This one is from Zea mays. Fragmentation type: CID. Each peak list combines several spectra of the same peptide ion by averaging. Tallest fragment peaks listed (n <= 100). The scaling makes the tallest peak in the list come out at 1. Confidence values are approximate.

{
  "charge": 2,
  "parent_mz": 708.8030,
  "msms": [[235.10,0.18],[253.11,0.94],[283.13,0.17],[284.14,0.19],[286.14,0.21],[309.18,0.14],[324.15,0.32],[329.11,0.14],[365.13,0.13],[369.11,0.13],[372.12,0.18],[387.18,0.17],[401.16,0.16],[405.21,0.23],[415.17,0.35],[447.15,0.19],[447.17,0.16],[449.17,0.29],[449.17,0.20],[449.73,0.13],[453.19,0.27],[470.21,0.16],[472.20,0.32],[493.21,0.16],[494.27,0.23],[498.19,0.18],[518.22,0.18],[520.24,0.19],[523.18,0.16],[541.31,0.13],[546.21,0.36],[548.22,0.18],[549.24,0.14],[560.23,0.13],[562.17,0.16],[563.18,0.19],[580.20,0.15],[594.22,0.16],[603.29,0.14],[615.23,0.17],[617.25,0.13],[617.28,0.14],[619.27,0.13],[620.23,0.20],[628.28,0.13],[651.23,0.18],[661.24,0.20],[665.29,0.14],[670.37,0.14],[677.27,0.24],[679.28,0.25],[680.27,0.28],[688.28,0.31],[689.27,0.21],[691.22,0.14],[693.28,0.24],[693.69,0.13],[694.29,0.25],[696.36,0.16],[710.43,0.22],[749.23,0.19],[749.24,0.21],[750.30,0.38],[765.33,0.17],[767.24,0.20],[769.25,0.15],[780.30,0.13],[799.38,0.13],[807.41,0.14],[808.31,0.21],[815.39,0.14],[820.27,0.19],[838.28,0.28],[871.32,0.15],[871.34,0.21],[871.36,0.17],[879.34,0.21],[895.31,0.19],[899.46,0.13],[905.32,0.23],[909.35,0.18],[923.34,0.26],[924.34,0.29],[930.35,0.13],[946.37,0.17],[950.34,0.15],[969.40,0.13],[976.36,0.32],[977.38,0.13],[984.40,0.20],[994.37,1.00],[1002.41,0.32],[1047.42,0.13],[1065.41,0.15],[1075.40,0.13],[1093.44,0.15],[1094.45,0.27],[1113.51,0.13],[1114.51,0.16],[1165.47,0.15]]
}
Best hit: GVEEMFDDAVASF 0.99
Elemental formula: C62H89N13O23S; Calculated monoisotopic mass: 1415.5915 Da; Matched intensity: 37%; Bond coverage: 9 of 12
Fragment annotation:
  253.11 y2
  324.15 y3
  494.27 y5
  871.36 y8
  1002.41 y9
  286.14 b3
  415.17 b4
  546.21 b5
  693.28 b6
  808.31 b7
  923.34 b8
  994.37 b9
  1093.44 b10
  235.10 y2-H2O
  405.21 y4-H2O
  984.40 y9-H2O
  905.32 b8-H2O
  976.36 b9-H2O
  1075.40 b10-H2O
  387.18 a4
  518.22 a5
  665.29 a6
  401.16 int(DDAV)
  449.17 int(FDDA)
  523.18 int(EMFD)
  924.34 b8 isotope
  977.38 b9-H2O isotope